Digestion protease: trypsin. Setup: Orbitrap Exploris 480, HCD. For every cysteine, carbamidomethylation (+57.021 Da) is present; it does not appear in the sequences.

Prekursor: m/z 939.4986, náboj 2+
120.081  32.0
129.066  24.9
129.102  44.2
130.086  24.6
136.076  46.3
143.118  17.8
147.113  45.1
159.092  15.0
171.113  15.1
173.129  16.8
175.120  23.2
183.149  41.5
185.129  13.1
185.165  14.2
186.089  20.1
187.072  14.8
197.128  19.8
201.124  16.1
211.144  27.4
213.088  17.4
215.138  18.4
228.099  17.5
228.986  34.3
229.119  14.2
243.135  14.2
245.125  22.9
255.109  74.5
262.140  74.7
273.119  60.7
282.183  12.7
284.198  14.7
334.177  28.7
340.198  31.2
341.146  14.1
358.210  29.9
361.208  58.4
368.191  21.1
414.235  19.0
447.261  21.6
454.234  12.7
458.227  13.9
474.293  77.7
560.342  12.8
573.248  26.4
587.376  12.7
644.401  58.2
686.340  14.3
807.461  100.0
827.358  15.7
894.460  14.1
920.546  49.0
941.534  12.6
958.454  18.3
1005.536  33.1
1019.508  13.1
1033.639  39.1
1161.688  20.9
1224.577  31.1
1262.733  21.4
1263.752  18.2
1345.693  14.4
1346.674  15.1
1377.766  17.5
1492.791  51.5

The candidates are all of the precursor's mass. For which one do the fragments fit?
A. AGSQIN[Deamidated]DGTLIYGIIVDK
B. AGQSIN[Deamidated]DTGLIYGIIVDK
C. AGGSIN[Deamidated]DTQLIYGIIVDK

C: AGGSIN[Deamidated]DTQLIYGIIVDK. b and y ions matched: 11 for A, 11 for B and 17 for C.

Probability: 99%
What each peak is: 129.066 b2, 129.102 y1-H2O, 130.086 y1-NH3, 136.076 imm Y, 143.118 int(GI-CO), 147.113 y1, 171.113 int(GI), 173.129 int(SI-CO), 186.089 b3, 201.124 int(SI), 229.119 int(IN[Deamidated]), 245.125 a4, 255.109 b4-H2O, 262.140 y2, 273.119 b4, 284.198 int(GII), 334.177 int(IYG), 361.208 y3, 368.191 b5-H2O, 447.261 int(LIYG), 458.227 int(DTQL), 474.293 y4, 587.376 y5, 644.401 y6, 807.461 y7, 827.358 b9-H2O, 920.546 y8, 958.454 b10, 1033.639 y9, 1161.688 y10, 1262.733 y11, 1377.766 y12, 1492.791 y13